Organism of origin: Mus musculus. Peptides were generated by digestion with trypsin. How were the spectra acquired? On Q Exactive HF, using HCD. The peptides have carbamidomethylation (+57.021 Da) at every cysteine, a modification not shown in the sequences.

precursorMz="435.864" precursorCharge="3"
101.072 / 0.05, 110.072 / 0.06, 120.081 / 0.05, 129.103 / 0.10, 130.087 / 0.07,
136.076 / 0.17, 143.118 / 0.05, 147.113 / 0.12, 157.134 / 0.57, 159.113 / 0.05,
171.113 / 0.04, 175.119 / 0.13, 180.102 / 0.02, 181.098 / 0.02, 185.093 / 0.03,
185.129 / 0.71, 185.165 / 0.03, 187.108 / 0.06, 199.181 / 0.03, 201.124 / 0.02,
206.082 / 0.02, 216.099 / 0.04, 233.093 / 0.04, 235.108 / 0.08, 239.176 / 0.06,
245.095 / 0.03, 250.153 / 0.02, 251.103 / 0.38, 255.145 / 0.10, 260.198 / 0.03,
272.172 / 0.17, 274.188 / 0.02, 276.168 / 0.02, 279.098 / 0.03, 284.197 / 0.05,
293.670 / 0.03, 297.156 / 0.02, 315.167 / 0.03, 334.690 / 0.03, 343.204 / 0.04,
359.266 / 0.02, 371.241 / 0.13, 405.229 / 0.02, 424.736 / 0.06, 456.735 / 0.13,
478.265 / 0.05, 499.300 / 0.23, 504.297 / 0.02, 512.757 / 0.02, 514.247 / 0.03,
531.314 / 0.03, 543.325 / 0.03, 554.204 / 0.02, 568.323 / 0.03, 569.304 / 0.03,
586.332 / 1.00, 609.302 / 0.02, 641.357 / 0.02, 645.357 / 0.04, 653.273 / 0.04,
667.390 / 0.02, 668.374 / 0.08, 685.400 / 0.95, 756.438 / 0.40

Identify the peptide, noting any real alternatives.
DYDPM(ox)HGDVIK, high

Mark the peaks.
251.10	a2
136.08	imm Y
456.74	y8^2
147.11	y1
129.10	y1-H2O
668.37	y6
130.09	y1-NH3
424.74	y8-CH4SO^2
110.07	imm H
531.31	y5
260.20	y2
279.10	b2
514.25	y9^2
334.69	y6^2
359.27	y3
Probably mixed in: LAVSQVPR (2+), giving y1 175.12, b2 185.13, y2 272.17, b3 284.20, y3 371.24, y4 499.30, y5 586.33, y6 685.40, y7 756.44